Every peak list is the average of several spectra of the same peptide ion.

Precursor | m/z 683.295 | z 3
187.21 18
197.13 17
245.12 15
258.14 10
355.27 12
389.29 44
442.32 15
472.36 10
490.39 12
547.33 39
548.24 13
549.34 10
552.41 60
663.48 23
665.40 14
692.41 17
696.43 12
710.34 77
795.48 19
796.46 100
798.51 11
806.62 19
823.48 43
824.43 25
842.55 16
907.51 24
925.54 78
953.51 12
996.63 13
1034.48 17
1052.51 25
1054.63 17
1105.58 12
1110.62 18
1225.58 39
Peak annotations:
ion	m/z
y3+ +TLR	389.29
y4+ +Y	552.41
y6+ +DE	796.46
y7+ +E	925.54
y8+ +A	996.63
y10+ +GG	1110.62
y11+ +N[Deamidated]	1225.58
b4+	547.33
b5+ +Y	710.34
b6+ +I	823.48
b9+ +N[Deamidated]GG	1052.51
y5-H2O+	663.48
y7-H2O+	907.51
b5-H2O+	692.41
b9-H2O+	1034.48
b10-H2O+	1105.58
a6+	795.48
b4+ M+1	548.24
b6+ M+1	824.43
Possible sequences:
#1 MHYDYIN[Deamidated]GGAEDEYTLR	99%
Mods: deamidation on N7; Elemental formula: C89H126N22O32S; Calculated mass: 2046.8629 Da; Share of listed intensity explained: 76%; Backbone bonds with an ion: 9 of 16; Residues whose order the peaks leave open: M1-D4, D12-E13, T15-R17

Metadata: Sample from Zea mays. The data were collected using HCD fragmentation. Fragments were measured at unit resolution, so match them within 0.5 m/z.